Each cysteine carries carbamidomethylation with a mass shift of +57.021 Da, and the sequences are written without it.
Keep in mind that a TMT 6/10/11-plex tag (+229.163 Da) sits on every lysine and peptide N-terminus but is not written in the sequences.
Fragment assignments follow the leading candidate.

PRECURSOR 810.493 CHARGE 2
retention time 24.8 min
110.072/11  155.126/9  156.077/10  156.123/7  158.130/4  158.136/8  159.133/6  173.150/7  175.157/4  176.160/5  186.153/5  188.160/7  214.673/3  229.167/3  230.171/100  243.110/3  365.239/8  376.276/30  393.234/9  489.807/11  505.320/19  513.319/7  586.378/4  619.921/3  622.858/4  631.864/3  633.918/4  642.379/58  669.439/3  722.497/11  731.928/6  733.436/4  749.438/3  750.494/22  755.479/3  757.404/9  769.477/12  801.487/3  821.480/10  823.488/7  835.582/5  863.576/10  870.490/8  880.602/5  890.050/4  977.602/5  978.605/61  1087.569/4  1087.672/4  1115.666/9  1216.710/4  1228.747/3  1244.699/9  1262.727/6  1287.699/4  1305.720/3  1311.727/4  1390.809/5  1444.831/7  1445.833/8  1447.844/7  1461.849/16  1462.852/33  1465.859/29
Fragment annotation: y1 = 376.276, y2 = 505.320, y3 = 642.379, y4 = 757.404, y5 = 870.490, b1 = 393.234, b2 = 750.494, b3 = 863.576, b4 = 978.605, b4 2+ = 489.807, b5 = 1115.666, b6 = 1244.699, b6 2+ = 622.858, a1 = 365.239, a2 = 722.497, a3 = 835.582, a5 = 1087.672, a6 = 1216.710, precursor-H2O 2+ = 801.487, int(KLD) = 586.378, immonium H = 110.072, cleaved tag = 230.171
Best match: YKLDHEK
Confidence in the match: 99%
Modified residues: only the fixed ones
Monoisotopic mass: 1618.9651 Da
Matched intensity: 59%
Cleavages seen: 6 of 6
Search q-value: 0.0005
Observed mass: 1618.971 Da
Residues the ladder does not order: none

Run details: The sample was taken from Mus musculus. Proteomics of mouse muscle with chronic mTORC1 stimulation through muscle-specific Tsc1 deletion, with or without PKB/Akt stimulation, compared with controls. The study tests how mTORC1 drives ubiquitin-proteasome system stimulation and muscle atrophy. Sample details: material: skeletal muscle. enzyme=trypsin. The instrument was Q Exactive HF.